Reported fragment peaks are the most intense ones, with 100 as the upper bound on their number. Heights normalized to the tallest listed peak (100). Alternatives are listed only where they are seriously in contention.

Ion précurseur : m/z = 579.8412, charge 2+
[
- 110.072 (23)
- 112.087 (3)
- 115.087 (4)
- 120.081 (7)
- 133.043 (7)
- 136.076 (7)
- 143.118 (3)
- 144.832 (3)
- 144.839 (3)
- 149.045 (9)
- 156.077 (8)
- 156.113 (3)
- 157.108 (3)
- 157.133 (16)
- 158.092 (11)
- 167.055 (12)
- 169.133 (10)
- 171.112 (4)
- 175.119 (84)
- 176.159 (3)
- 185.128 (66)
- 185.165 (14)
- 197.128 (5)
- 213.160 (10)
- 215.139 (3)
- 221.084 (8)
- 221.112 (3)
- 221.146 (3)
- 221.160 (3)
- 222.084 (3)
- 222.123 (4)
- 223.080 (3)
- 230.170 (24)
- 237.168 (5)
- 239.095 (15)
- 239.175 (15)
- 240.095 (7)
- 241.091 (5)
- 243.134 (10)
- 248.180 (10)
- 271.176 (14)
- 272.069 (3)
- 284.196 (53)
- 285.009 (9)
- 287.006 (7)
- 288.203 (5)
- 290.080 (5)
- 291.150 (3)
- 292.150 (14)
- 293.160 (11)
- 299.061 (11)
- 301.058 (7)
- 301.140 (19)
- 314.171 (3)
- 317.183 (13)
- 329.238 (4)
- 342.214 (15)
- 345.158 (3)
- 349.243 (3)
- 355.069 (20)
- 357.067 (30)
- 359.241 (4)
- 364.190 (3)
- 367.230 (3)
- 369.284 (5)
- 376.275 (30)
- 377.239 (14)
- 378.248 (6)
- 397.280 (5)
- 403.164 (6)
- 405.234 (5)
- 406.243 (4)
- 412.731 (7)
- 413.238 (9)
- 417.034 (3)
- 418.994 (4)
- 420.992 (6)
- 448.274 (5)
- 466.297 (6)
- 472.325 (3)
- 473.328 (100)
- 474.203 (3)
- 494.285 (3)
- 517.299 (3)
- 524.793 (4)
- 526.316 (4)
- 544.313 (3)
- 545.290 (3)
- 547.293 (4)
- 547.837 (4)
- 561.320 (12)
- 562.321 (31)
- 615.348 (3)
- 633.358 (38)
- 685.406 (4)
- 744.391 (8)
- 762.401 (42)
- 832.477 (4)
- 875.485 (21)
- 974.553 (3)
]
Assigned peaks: 133.043 (immonium C(cam)), 157.133 (a2), 185.128 (b2), 230.170 (intact tag), 284.196 (b3), 369.284 (a4), 376.275 (y1), 397.280 (b4), 403.164 (int(IEC(cam))), 413.238 (int(AVIE)), 473.328 (y2), 615.348 (y3-18), 633.358 (y3), 744.391 (y4-18), 762.401 (y4), 875.485 (y5), 974.553 (y6)
Suggested sequence: LAVIEC(cam)PK(tmt)
Probability: 99%
Could also be: -
PTMs: carbamidomethylation on C6 and a TMT 6/10/11-plex tag on K8
Molecular formula: C49[13C]4H92N11[15N]O14S
Calculated mass: 1157.6681 Da
Precursor mass error: -0.2 ppm
Explained intensity: 39%
Bonds covered: 6 of 7
Observed mass: 1157.668 Da

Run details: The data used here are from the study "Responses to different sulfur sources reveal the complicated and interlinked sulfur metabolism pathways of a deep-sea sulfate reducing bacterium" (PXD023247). Taxon: Oceanidesulfovibrio marinus. Recorded for this sample: run type: fraction series; strain: CS1; material: cells. Digestion protease: trypsin. The instrument in this experiment was Q Exactive Plus; ions were fragmented by HCD.